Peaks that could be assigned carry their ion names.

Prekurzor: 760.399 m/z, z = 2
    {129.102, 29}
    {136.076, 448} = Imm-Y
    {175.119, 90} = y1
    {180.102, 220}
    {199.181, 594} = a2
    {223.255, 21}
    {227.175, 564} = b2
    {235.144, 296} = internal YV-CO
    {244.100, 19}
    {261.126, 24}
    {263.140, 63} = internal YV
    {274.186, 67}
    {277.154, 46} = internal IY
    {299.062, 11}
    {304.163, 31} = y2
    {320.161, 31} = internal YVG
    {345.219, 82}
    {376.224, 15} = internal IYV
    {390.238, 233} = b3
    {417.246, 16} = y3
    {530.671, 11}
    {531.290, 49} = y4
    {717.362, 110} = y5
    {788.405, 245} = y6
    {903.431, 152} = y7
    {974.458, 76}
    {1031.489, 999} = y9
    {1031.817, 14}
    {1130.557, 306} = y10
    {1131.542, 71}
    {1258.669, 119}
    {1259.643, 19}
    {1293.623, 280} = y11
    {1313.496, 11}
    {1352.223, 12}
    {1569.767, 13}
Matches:
1. LIYVGADAWNIER [99%]
Mods: none; Molecular formula: C70H106N18O20; Calculated mass: 1518.7831 Da; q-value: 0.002; From protein: Putative heme-copper oxidase subunit II (coxB, A0A060HPG5); Precursor neutral mass: 1518.783 Da; Peptide ends: one end was not made by the enzyme; Order taken from the database: G5-A6

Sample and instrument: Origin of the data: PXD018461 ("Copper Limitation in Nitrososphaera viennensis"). organism=Nitrososphaera viennensis EN76. Sample details: strain: EN76; material: cells; treatment: copper limitation (TETA chelator); time: 13 days; extract: TRIzol protein extract. Digestion enzyme: trypsin. Spectra from Q Exactive Plus. Note that fragments of known charge are reported as if singly charged.